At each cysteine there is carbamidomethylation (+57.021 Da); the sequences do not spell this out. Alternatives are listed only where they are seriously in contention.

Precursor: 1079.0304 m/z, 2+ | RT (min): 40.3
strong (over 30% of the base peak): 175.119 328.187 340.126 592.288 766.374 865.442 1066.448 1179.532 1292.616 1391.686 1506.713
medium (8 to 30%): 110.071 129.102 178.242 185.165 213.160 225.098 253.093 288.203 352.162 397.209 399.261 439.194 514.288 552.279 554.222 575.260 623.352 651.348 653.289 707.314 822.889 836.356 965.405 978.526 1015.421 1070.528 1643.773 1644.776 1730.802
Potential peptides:
1. LVDVSHDVIITEEDCGSLR (almost certain, 99%)
Modifications: only the fixed ones | Formula: C90H149N25O34S | Precursor mass error: +2.0 ppm | Matched intensity: 89% | Backbone bonds with an ion: 15 of 18 | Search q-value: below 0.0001 | Taxon: Prevotella intermedia | Precursor neutral mass: 2156.046 Da
Marked peaks:
* 110.071 = imm. H
* 175.119 = y1
* 185.165 = a2
* 213.160 = b2
* 225.098 = int SH
* 253.093 = int HD
* 288.203 = y2
* 328.187 = b3
* 340.126 = int SHD
* 352.162 = int HDV
* 439.194 = int DVSH
* 514.288 = b5
* 575.260 = y5-NH3
* 592.288 = y5
* 623.352 = a6
* 651.348 = b6
* 707.314 = y6
* 766.374 = b7
* 836.356 = y7
* 865.442 = b8
* 965.405 = y8
* 978.526 = b9
* 1066.448 = y9
* 1179.532 = y10
* 1292.616 = y11
* 1391.686 = y12
* 1506.713 = y13
* 1643.773 = y14
* 1644.776 = y14 isotope
* 1730.802 = y15

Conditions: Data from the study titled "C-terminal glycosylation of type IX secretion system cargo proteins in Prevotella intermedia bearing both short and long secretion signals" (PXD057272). The sample comes from Prevotella intermedia ATCC 25611 = DSM 20706. The sample: strain: ATCC 25611; medium: brain-heart infusion and tryptic soy broth with hemin, vitamin K and cysteine; time: 24 h growth. Cleavage enzyme: trypsin. Run on Orbitrap Fusion Lumos.